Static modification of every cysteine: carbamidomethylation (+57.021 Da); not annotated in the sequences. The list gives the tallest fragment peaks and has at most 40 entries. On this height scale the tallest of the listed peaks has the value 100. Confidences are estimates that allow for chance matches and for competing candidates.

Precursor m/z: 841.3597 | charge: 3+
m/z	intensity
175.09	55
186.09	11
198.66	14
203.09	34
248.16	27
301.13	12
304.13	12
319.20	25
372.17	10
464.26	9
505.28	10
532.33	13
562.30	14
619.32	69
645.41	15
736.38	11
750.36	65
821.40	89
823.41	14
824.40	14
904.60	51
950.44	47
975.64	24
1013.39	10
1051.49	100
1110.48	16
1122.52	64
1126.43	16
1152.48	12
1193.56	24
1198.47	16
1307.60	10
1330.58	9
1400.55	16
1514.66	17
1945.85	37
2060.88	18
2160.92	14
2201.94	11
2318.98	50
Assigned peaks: none made
Matches: unassigned
Observed mass: 2521.057 Da

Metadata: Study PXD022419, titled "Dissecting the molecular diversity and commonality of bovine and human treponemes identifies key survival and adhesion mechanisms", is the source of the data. Enzyme: trypsin. Instrument of acquisition: Q Exactive.